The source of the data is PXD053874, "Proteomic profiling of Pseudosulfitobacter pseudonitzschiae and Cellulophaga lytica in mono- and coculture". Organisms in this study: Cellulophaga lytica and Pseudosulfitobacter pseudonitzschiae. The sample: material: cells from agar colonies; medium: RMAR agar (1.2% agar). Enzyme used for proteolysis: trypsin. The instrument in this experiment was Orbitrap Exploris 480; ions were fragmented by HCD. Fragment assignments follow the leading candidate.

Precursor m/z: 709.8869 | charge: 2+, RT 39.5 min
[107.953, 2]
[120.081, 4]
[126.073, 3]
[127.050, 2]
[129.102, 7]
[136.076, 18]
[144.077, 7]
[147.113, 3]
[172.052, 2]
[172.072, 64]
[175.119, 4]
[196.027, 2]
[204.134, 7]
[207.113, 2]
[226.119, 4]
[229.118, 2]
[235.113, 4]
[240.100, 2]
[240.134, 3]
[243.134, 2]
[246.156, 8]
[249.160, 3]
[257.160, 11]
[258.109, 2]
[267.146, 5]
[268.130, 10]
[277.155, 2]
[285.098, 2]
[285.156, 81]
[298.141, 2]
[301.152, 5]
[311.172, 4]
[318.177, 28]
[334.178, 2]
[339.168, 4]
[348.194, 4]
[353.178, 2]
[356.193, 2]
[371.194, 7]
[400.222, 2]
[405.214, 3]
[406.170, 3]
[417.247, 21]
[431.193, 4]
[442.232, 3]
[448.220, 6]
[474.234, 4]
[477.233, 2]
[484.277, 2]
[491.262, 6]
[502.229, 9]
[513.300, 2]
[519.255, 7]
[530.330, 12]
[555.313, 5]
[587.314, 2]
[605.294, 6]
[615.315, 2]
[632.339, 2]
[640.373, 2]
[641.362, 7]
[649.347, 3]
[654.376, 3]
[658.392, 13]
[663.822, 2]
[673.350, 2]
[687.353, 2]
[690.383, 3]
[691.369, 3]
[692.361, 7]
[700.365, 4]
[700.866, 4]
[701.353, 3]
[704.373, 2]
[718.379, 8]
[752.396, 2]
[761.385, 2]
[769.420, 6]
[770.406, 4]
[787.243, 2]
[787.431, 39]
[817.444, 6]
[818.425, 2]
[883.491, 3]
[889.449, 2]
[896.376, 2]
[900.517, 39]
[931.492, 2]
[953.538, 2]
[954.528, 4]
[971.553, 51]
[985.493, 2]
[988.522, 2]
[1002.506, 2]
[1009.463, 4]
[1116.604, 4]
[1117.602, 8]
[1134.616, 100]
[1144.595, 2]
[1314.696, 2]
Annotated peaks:
129.10 → y1-H2O
136.08 → Imm-Y
144.08 → a2
147.11 → y1
172.07 → b2
204.13 → y2
240.10 → int. EQ-H2O
243.13 → int. IE
249.16 → int. IY-CO
257.16 → a3
258.11 → int. EQ
267.15 → b3-H2O
268.13 → b3-NH3
277.16 → int. IY
285.16 → b3
301.15 → y3-NH3
318.18 → y3
334.18 → int. GIY
348.19 → int. IYA
371.19 → int. IEQ
400.22 → y4-NH3
405.21 → int. GIYA
417.25 → y4
431.19 → b4-NH3
442.23 → int. AIEQ
448.22 → b4
477.23 → int. YAIE
484.28 → int. IEQL
491.26 → a5
502.23 → b5-NH3
513.30 → y5-NH3
519.26 → b5
530.33 → y5
615.32 → b6-NH3
632.34 → b6
641.36 → y6-NH3
658.39 → y6
761.39 → b7
769.42 → y7-H2O
770.41 → y7-NH3
787.43 → y7
883.49 → y8-NH3
889.45 → b8
900.52 → y8
953.54 → y9-H2O
954.53 → y9-NH3
971.55 → y9
985.49 → b9-NH3
1116.60 → y10-H2O
1134.62 → y10
Best candidate: NGIYAIEQLVNGK
Reliability: confident
Precursor error: +1.9 ppm
Matched intensity: 80%
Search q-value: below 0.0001
Protein: Peptidase M23 (Celly_0022, F0RFB5)
Residues: 247-259
Taxon: Cellulophaga lytica
Precursor neutral mass: 1417.759 Da
Residues whose order the peaks leave open: N1-G2